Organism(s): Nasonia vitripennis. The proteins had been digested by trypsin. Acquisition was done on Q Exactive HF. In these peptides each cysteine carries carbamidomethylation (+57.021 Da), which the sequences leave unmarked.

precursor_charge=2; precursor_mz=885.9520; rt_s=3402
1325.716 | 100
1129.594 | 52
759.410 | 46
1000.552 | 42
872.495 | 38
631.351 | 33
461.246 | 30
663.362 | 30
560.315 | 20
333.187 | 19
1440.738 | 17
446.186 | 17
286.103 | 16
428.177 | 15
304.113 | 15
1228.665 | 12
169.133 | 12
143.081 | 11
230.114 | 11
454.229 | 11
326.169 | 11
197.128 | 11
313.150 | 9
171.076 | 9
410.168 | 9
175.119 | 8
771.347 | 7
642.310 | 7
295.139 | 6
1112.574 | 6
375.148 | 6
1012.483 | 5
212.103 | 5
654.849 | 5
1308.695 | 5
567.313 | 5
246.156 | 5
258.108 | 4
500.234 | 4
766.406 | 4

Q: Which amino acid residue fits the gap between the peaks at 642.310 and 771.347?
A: Gap: 129.037 | Match: glutamate (E) | Residue mass: 129.043

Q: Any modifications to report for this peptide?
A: No, there is none to report.

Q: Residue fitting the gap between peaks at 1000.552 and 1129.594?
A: The gap comes to 129.042. The residue that fits is glutamate (E), residue mass 129.043.

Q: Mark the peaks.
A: y12 at 1325.716, y10 at 1129.594, y7 at 759.410, y9 at 1000.552, y8 at 872.495, y6 at 631.351, y4 at 461.246, y12^2 at 663.362, y5 at 560.315, y3 at 333.187, y13 at 1440.738, b5 at 446.186, internal-STD-H2O at 286.103, b5-H2O at 428.177, internal-STD at 304.113, y11 at 1228.665, internal-PV-CO at 169.133, b2 at 143.081, b3 at 230.114, internal-PVEQ at 454.229, internal-PVE at 326.169, internal-PV at 197.128, b4-H2O at 313.150, y1 at 175.119, b8 at 771.347, b7 at 642.310, y10-NH3 at 1112.574, internal-ASTD at 375.148, b3-H2O at 212.103, y12-NH3^2 at 654.849, y12-NH3 at 1308.695, internal-PVEQL at 567.313, y2 at 246.156, internal-EQ at 258.108

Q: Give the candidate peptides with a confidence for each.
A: AASTDPVEQLQAVQSAR
Estimated probability: 99%

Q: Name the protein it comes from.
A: Importin subunit alpha (A0A7M7Q0I1), residues 83 to 99; the same sequence is also encoded elsewhere (other genes: 1).

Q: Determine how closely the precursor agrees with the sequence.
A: Referenced to the computed m/z of 885.9527, the error is -0.8 ppm.